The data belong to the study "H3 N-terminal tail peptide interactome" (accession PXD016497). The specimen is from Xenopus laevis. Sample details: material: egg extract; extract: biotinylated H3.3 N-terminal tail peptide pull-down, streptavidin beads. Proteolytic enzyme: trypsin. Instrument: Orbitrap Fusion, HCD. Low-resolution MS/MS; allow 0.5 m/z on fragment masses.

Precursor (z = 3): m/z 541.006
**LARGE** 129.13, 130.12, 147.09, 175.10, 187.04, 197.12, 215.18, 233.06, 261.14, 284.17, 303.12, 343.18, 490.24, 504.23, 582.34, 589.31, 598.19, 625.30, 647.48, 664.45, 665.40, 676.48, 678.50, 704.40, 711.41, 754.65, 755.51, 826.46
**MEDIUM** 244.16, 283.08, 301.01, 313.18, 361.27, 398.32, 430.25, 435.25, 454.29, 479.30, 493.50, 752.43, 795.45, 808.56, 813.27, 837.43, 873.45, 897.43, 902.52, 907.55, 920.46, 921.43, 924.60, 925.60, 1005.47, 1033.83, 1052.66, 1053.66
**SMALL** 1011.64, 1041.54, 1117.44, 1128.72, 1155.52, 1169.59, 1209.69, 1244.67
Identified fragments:
y1 +K	147.09
y3 +PV	343.18
y6 +PGK	625.30
y6++	313.18
y9 +DLA	924.60
y10 +K	1052.66
y13++ +AGL	647.48
y14++ +L	704.40
y15++ +T	754.65
b2 +IT	215.18
b9	925.60
y1-H2O	129.13
y7-H2O	678.50
b2-H2O	197.12
a2	187.04
b9-H2O or y9-NH3	907.55
Peptide candidates:
* ITLAGLKDLAPGKPVK, 99%
Modifications: none | Molecular formula: C75H133N19O20 | Matched intensity: 38% | Bonds covered: 9 of 15 | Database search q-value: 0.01